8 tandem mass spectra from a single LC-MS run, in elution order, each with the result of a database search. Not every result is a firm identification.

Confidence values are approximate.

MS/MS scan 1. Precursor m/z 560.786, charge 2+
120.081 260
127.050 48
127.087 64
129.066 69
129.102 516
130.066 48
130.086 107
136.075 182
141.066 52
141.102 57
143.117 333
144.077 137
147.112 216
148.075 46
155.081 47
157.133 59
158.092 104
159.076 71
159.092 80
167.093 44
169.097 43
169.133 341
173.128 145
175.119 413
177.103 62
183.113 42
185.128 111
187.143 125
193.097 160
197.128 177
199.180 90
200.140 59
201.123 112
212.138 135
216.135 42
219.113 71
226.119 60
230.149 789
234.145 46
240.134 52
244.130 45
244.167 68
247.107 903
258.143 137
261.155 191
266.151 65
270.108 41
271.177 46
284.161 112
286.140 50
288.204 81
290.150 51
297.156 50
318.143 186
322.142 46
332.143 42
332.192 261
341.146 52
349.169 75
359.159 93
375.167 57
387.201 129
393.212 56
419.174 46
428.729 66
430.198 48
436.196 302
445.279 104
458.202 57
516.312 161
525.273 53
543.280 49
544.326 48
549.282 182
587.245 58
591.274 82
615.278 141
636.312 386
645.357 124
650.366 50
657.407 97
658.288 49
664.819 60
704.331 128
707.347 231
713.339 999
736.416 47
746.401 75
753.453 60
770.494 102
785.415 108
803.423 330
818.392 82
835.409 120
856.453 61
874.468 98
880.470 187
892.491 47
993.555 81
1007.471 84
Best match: (+27.99)-FAAGTEAIANK - strong
Calculated mass: 1119.5560 Da
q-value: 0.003
Neutral mass: 1119.557 Da
Fragment assignments: 247.107 -> b2 | 129.102 -> y1-H2O | 803.423 -> y8 | 332.192 -> y3 | 120.081 -> Imm-F | 147.112 -> y1 | 261.155 -> y2 | 318.143 -> b3 | 516.312 -> y5 | 645.357 -> y6 | 785.415 -> y8-H2O | 130.086 -> y1-NH3 | 445.279 -> y4 | 874.468 -> y9 | 746.401 -> y7 | 219.113 -> a2 | 428.729 -> y9-H2O(2+) | 856.453 -> y9-H2O | 587.245 -> b6-H2O | 375.167 -> b4 | 458.202 -> b5-H2O | 393.212 -> y8-H2O(2+) | 290.150 -> a3 | 658.288 -> b7-H2O | 148.075 -> a1 | 244.130 -> y2-NH3

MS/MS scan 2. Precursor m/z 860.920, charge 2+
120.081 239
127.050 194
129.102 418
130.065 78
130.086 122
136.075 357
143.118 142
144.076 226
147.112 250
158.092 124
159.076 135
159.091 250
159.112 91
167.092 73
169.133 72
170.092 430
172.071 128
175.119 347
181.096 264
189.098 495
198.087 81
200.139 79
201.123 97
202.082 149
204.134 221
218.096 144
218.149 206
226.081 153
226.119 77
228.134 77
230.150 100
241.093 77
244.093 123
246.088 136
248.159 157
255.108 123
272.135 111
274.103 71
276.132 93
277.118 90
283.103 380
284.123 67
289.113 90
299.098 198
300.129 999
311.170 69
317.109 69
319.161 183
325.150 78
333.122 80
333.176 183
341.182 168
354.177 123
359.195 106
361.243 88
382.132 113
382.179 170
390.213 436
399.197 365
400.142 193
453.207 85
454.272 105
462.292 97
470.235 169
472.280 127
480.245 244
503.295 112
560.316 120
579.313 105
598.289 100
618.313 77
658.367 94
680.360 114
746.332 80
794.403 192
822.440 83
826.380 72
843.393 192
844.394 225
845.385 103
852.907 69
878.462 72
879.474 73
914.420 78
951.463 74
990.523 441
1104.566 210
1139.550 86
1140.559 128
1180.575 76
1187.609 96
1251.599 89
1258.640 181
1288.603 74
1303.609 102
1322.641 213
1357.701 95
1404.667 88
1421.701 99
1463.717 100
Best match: (+57.02)-NQVAM(+15.99)NPVNTVFDAK - strong
Calculated mass: 1719.8250 Da
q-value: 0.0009
Neutral mass: 1719.825 Da
Fragment assignments: 300.129 -> b2 | 990.523 -> y9 | 129.102 -> y1-H2O | 283.103 -> b2-NH3 | 399.197 -> b3 | 147.112 -> y1 | 480.245 -> y4 | 120.081 -> Imm-F | 144.076 -> a1 | 1322.641 -> y12 | 1104.566 -> y10 | 218.149 -> y2 | 794.403 -> y7 | 333.176 -> y3 | 1258.640 -> y12-CH4SO | 470.235 -> b4 | 172.071 -> b1 | 130.086 -> y1-NH3 | 680.360 -> y6 | 272.135 -> a2 | 579.313 -> y5 | 1421.701 -> y13 | 201.123 -> y2-NH3 | 1187.609 -> y11-CH4SO | 1357.701 -> y13-CH4SO | 1251.599 -> y11 | 1404.667 -> y13-NH3 | 453.207 -> b4-NH3 | 333.122 -> int. AM(+15.99)N | 200.139 -> y2-H2O | 311.170 -> int. NPV

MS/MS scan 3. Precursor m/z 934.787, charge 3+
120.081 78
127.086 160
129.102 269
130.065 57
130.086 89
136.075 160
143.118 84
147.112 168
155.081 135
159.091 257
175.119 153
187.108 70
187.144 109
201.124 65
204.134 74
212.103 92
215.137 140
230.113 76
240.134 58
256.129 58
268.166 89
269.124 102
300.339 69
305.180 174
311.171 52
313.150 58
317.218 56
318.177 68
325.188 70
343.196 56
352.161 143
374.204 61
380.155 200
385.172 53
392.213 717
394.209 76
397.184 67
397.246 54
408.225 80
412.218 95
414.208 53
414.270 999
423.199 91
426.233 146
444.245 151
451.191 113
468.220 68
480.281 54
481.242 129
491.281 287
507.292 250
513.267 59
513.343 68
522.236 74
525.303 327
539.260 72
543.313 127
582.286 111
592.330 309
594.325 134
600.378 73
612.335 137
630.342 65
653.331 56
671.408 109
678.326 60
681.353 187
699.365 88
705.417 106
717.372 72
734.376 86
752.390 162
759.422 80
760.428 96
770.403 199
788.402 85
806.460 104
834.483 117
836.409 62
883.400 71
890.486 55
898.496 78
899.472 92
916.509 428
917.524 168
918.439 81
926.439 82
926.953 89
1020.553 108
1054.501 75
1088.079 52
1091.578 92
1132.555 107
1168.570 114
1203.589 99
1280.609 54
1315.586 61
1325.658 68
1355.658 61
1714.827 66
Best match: GPNGAAAGVGAQHSQC(+71.04)YAAWYASVPGLK - moderate
Neutral mass: 2801.339 Da
Fragment assignments: 414.270 -> y4 | 129.102 -> y1-H2O | 159.091 -> Imm-W | 380.155 -> b5-NH3 | 147.112 -> y1 | 127.086 -> a2 | 136.075 -> Imm-Y | 155.081 -> b2 | 834.483 -> y8 | 451.191 -> b6-NH3 | 671.408 -> y7 | 1020.553 -> y9 | 1132.555 -> y21(2+) | 269.124 -> b3 | 1203.589 -> y23(2+) | 1091.578 -> y10 | 268.166 -> int. PGL | 130.086 -> y1-NH3 | 926.439 -> y16(2+) | 1054.501 -> y19(2+) | 522.236 -> b7-NH3 | 600.378 -> y6 | 539.260 -> b7 | 883.400 -> b19-NH3(2+) | 468.220 -> b6 | 513.343 -> y5 | 397.184 -> b5 | 1714.827 -> y15 | 678.326 -> b9-NH3 | 317.218 -> y3 | 397.246 -> y4-NH3

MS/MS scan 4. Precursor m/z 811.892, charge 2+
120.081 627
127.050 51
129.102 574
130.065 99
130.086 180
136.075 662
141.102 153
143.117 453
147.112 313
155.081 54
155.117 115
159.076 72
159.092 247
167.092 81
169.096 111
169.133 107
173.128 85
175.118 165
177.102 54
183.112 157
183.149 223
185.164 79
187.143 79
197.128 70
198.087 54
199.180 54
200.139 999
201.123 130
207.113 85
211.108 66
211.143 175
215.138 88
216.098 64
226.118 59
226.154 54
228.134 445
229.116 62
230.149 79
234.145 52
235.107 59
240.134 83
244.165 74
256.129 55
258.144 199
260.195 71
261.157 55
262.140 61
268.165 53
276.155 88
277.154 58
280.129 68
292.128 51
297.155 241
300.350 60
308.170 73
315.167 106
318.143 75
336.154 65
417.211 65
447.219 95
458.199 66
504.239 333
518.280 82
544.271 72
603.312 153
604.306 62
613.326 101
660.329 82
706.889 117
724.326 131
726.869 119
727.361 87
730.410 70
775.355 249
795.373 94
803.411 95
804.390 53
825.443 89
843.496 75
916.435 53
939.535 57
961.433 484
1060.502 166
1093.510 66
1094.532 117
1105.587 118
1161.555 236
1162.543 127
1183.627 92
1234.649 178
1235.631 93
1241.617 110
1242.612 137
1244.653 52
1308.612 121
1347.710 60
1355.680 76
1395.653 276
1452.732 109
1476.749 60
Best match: NISFTVWD(+57.02)VGGQDK - moderate
Neutral mass: 1621.769 Da
Fragment assignments: 200.139 -> a2 | 120.081 -> Imm-F | 129.102 -> y1-H2O | 961.433 -> y8 | 228.134 -> b2 | 504.239 -> y5 | 147.112 -> y1 | 1395.653 -> y12 | 775.355 -> y7 | 159.092 -> Imm-W | 297.155 -> b3-H2O | 1161.555 -> y10 | 130.086 -> y1-NH3 | 1060.502 -> y9 | 603.312 -> y6 | 1308.612 -> y11 | 315.167 -> b3 | 447.219 -> y4 | 318.143 -> int. SFT-H2O | 211.108 -> b2-NH3 | 458.199 -> int. VWD(+57.02) | 336.154 -> int. SFT | 262.140 -> y2

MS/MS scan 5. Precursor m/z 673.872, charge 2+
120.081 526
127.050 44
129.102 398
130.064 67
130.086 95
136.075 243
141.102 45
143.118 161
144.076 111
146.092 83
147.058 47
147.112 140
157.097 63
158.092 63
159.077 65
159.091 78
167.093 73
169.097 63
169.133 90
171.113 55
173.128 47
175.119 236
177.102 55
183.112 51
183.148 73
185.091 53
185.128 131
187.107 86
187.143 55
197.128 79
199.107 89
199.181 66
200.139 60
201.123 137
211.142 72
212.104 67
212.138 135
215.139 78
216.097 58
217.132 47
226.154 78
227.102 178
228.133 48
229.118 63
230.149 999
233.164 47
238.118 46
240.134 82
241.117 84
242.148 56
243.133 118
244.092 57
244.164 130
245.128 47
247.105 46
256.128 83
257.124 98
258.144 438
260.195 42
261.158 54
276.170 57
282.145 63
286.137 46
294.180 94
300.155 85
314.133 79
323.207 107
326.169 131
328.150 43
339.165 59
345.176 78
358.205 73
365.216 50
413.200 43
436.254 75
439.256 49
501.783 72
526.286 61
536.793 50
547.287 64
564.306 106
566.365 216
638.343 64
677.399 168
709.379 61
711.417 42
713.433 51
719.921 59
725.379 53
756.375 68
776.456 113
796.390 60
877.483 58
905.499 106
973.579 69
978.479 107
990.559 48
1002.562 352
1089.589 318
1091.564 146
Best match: (+57.02)-SLSPEVLQAAFK - weak
Neutral mass: 1345.729 Da
Fragment assignments: 230.149 -> a2 | 120.081 -> Imm-F | 258.144 -> b2 | 129.102 -> y1-H2O | 1002.562 -> y9 | 1089.589 -> y10 | 677.399 -> y6 | 147.112 -> y1 | 326.169 -> int. PEV | 776.456 -> y7 | 564.306 -> y5 | 905.499 -> y8 | 130.086 -> y1-NH3 | 294.180 -> y2 | 240.134 -> b2-H2O | 314.133 -> int. SPE | 345.176 -> b3 | 436.254 -> y4 | 501.783 -> y9(2+) | 547.287 -> y5-NH3 | 276.170 -> y2-H2O | 365.216 -> y3 | 439.256 -> int. PEVL | 413.200 -> int. SPEV

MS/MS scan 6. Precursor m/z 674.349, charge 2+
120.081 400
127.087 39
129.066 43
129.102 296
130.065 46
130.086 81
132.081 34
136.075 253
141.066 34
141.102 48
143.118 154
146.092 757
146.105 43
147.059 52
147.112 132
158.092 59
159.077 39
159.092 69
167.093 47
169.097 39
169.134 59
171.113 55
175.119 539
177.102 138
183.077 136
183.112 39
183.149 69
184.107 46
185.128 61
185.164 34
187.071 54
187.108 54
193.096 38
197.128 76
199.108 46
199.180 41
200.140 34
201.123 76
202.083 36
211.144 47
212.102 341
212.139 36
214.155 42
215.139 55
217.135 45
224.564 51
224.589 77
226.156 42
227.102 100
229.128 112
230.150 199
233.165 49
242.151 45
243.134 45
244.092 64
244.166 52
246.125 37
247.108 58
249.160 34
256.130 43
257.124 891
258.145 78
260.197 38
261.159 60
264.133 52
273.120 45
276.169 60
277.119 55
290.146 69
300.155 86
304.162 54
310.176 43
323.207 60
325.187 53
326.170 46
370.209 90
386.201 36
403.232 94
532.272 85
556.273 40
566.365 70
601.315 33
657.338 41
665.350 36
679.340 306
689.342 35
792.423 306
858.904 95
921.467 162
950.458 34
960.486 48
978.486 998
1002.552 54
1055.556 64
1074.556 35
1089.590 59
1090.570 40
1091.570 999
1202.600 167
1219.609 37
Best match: (+57.02)-AQLGEIFELDR - strong
Calculated mass: 1346.6830 Da
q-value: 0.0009
Neutral mass: 1346.683 Da
Fragment assignments: 1091.570 -> y9 | 978.486 -> y8 | 257.124 -> b2 | 175.119 -> y1 | 120.081 -> Imm-F | 679.340 -> y5 | 792.423 -> y6 | 1202.600 -> y10-NH3 | 921.467 -> y7 | 143.118 -> int. LG-CO | 229.128 -> a2 | 403.232 -> y3 | 370.209 -> b3 | 300.155 -> int. LGE | 532.272 -> y4 | 290.146 -> y2 | 261.159 -> int. IF | 158.092 -> y1-NH3 | 171.113 -> int. LG | 277.119 -> int. FE | 215.139 -> int. EI-CO | 187.071 -> int. GE | 233.165 -> int. IF-CO | 960.486 -> y8-H2O | 242.151 -> int. QL | 243.134 -> int. EI | 273.120 -> y2-NH3 | 129.066 -> b1 | 214.155 -> int. QL-CO | 556.273 -> b5 | 159.077 -> int. GE-CO | 665.350 -> p-H2O(2+) | 386.201 -> y3-NH3 | 1074.556 -> y9-NH3 | 601.315 -> y10-H2O(2+)

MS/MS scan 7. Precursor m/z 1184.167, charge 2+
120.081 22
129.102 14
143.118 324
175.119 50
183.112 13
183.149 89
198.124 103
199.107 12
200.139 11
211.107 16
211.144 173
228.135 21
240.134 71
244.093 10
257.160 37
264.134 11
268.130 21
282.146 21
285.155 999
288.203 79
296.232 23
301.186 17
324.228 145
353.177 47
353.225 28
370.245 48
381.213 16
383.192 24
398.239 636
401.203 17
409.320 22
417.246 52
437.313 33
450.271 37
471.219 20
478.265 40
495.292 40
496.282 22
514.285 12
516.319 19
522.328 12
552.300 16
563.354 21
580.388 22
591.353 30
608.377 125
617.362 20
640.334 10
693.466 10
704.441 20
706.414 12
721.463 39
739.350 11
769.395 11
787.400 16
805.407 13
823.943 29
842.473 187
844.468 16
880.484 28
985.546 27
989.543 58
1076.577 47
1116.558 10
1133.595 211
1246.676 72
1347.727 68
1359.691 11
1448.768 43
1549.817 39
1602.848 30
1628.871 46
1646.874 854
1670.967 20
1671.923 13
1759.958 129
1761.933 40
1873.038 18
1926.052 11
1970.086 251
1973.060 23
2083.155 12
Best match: (+57.02)-LNLPILPTTTIGSFPQTVELR - weak
Neutral mass: 2366.319 Da
Fragment assignments: 285.155 -> b2 | 1646.874 -> y15 | 398.239 -> b3 | 143.118 -> a1 | 1970.086 -> y18 | 1133.595 -> y10 | 842.473 -> y7 | 211.144 -> int. LP | 324.228 -> int. LPI | 1759.958 -> y16 | 608.377 -> b5 | 183.149 -> int. LP-CO | 288.203 -> y2 | 1246.676 -> y11 | 1347.727 -> y12 | 989.543 -> y8 | 417.246 -> y3 | 175.119 -> y1 | 370.245 -> a3 | 1076.577 -> y9 | 1628.871 -> y15-H2O | 1448.768 -> y13 | 495.292 -> b4 | 478.265 -> b4-NH3 | 1549.817 -> y14 | 721.463 -> b6 | 257.160 -> a2 | 437.313 -> int. LPIL | 591.353 -> b5-NH3 | 823.943 -> y15(2+) | 880.484 -> y16(2+) | 985.546 -> y18(2+) | 120.081 -> Imm-F | 228.135 -> int. NL | 268.130 -> b2-NH3 | 704.441 -> b6-NH3 | 617.362 -> y5 | 516.319 -> y4 | 1873.038 -> y17 | 401.203 -> int. PTTT | 381.213 -> b3-NH3 | 199.107 -> int. PT | 522.328 -> int. PILPT | 514.285 -> int. PTTTI | 200.139 -> int. NL-CO | 1116.558 -> y10-NH3 | 693.466 -> a6

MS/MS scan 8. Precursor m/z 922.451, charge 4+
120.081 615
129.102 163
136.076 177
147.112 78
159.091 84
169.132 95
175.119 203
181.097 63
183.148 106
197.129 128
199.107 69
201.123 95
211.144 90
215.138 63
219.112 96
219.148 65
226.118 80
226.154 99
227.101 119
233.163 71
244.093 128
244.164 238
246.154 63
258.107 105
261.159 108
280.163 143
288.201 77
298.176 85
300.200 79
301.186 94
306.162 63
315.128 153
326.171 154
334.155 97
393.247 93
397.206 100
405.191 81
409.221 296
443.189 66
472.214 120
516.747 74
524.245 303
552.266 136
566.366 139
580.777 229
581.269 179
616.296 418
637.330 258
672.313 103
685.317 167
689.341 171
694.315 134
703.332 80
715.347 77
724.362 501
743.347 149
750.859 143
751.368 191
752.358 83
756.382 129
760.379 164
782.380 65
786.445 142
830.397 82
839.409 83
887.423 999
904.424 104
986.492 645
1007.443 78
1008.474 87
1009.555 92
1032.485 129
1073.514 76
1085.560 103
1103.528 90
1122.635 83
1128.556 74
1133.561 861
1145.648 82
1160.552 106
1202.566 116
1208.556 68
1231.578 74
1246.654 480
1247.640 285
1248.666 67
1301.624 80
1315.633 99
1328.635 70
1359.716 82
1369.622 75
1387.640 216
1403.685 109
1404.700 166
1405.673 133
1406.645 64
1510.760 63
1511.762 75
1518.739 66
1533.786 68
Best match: DRDGYWKWFAGN(+0.98)LASGGAAGASSLLFVYSLDYAR as its M+1 isotope - weak; alternatively DRDGYWKWFAGNLASGGAAGASSLLFVYSLDYAR as its M+2 isotope - weak
A deamidated peptide is hard to tell from a heavier isotope of the unmodified one.
Neutral mass: 3685.775 Da (M+1 peak)
Fragment assignments for the first candidate: 887.423 -> y7 | 1133.561 -> y9 | 986.492 -> y8 | 120.081 -> Imm-F | 724.362 -> y6 | 1246.654 -> y10 | 524.245 -> y4 | 409.221 -> y3 | 637.330 -> y5 | 175.119 -> y1 | 136.076 -> Imm-Y | 244.093 -> int. AGN(+0.98) | 159.091 -> Imm-W | 405.191 -> int. WFA | 1533.786 -> y13 | 246.154 -> y2

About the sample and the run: Source organism: Arabidopsis thaliana. Experimental condition: material: anthers; time: flower stage 12-15; extract: immunoprecipitate. The digest was prepared with trypsin. These are HCD spectra acquired on LTQ.